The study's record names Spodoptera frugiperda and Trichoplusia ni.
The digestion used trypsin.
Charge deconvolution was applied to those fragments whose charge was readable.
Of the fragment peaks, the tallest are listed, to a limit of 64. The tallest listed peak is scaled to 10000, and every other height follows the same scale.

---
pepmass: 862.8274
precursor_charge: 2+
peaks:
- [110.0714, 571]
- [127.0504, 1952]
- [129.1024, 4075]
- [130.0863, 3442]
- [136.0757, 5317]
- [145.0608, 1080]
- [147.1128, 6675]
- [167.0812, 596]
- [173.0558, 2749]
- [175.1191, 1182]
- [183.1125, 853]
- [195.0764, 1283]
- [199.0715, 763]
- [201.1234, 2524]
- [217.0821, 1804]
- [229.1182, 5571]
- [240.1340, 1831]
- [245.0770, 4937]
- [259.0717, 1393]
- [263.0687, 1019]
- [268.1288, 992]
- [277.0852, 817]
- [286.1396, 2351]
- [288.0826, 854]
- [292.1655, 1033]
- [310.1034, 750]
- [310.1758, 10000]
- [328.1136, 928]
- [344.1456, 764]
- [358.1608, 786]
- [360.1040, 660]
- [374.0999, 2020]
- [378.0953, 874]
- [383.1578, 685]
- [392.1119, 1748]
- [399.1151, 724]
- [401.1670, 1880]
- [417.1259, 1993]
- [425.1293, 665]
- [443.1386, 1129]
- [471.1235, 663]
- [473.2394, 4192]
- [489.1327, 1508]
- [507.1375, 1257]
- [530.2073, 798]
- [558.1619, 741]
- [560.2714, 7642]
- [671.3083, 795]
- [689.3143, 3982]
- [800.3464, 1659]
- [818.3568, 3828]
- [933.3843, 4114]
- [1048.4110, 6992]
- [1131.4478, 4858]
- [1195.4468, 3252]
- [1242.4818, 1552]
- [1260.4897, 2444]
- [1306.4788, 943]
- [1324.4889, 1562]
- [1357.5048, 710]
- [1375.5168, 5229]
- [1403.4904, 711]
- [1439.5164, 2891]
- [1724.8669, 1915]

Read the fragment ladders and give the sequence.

For the precursor at m/z 862.8274 in charge state 2+, the neutral mass is 1723.640 Da.

For the y series, read from the C-terminus and start from water plus a proton (19.018):
y1 147.1128: +128.0950 = K
y2 310.1758: +163.0630 = Y
y3 473.2394: +163.0636 = Y
y4 560.2714: +87.0320 = S
y5 689.3143: +129.0429 = E
y6 818.3568: +129.0425 = E
y7 933.3843: +115.0275 = D
y8 1048.4110: +115.0267 = D
y9 1195.4468: +147.0358 = M(+15.99)
y10 1324.4889: +129.0421 = E
y11 1439.5164: +115.0275 = D
The last y ion falls 285.13 short of MH+, which corresponds to a gap that may be E + R, or V + W (this step gives no order)

Beginning at a proton (1.007), read the b ions from the N-terminus:
b2 173.0558: +172.0485 = a gap that may be D + G (this step gives no order)
b3 286.1396: +113.0838 = L/I
b4 401.1670: +115.0274 = D
b5 530.2073: +129.0403 = E

Result: {172.0485}LDEM(ox)DDEESYYK, incomplete where a mass is shown. I and L are not distinguished.

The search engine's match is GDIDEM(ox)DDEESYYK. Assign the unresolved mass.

Gap 172.0485 -> GD (172.048)
Whole peptide: calculated 1723.641 Da, measured 1723.640.

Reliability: 99%
Assignments: 129.1024 is y1-H2O | 130.0863 is y1-NH3 | 136.0757 is immonium Y | 145.0608 is a2 | 147.1128 is y1 | 173.0558 is b2 | 199.0715 is internal ES-H2O | 201.1234 is internal DI-CO | 217.0821 is internal ES | 229.1182 is internal DI | 245.0770 is internal DE | 263.0687 is internal M(ox)D | 268.1288 is b3-H2O | 277.0852 is internal EM(ox) | 286.1396 is b3 | 292.1655 is y2-H2O | 310.1758 is y2 | 344.1456 is internal DID | 358.1608 is internal IDE | 360.1040 is internal DDE | 374.0999 is internal DEM(ox)-H2O | 378.0953 is internal M(ox)DD | 383.1578 is b4-H2O | 392.1119 is internal DEM(ox) | 401.1670 is b4 | 473.2394 is y3 | 507.1375 is internal DEM(ox)D | 530.2073 is b5 | 560.2714 is y4 | 671.3083 is y5-H2O | 689.3143 is y5 | 800.3464 is y6-H2O | 818.3568 is y6 | 933.3843 is y7 | 1048.4110 is y8 | 1131.4478 is y9-CH4SO | 1195.4468 is y9 | 1260.4897 is y10-CH4SO | 1306.4788 is y10-H2O | 1324.4889 is y10 | 1375.5168 is y11-CH4SO | 1439.5164 is y11